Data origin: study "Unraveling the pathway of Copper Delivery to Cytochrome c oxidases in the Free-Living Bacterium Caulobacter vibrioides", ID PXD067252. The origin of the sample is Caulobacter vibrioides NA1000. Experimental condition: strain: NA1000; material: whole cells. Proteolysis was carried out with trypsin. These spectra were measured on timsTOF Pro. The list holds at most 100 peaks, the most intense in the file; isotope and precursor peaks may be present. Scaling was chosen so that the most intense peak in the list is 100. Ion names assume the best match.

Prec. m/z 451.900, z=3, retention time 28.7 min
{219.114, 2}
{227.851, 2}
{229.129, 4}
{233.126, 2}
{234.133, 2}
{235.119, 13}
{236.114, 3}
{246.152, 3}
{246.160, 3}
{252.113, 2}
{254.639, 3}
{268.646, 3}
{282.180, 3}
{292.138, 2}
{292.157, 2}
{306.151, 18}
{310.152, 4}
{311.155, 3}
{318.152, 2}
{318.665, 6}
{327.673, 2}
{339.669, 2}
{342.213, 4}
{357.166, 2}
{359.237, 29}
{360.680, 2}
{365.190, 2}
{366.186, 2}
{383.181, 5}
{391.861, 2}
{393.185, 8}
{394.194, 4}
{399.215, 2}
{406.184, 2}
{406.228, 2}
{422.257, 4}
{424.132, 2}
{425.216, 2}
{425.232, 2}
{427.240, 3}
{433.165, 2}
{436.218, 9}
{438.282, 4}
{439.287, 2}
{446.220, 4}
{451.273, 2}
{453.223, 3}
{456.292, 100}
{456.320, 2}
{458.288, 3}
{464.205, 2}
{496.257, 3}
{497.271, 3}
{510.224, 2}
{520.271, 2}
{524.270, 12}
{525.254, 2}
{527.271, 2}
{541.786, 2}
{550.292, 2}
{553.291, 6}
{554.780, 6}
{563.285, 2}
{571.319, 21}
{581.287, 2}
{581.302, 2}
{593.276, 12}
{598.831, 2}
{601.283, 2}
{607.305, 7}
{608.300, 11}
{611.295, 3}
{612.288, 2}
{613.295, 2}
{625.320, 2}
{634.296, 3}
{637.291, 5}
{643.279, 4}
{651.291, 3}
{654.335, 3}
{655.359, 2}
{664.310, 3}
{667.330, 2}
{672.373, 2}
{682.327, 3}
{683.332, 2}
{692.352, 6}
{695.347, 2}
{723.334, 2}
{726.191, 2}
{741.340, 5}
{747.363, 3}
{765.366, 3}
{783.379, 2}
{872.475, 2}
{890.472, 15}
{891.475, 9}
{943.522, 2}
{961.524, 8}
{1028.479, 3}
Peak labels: 246.160 = y2, 359.237 = y3, 456.292 = y4, 571.319 = y5, 672.373 = y6, 890.472 = y8, 961.524 = y9, 399.215 = y11+++, 393.185 = b4, 611.295 = b6, 306.151 = b6++, 682.327 = b7, 783.379 = b8, 554.780 = b11++, 229.129 = y2-NH3, 342.213 = y3-NH3, 438.282 = y4-H2O, 872.475 = y8-H2O, 593.276 = b6-H2O, 664.310 = b7-H2O, 765.366 = b8-H2O, 383.181 = b8-H2O++, 581.287 = b12-H2O++, 654.335 = a7, 446.220 = p-NH3+++, 219.114 = int AF, 235.119 = int PH, 282.180 = int PLA, 453.223 = int PHAF, 439.287 = y4-H2O 13C, 683.332 = b7 13C, 891.475 = y8 13C
Peptide matches: {"GTPHAFATDPLAR": 0.99}
Calculated mass: 1352.6837 Da; Bond coverage: 9 of 12; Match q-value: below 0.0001; From protein: DUF924 domain-containing protein (CCNA_02206, A0A0H3CA39); Residues: 75-87; Protein's organism: Caulobacter vibrioides; Measured neutral mass: 1352.678 Da; Residues whose order the peaks leave open: G1-T2, P3-H4, A12-R13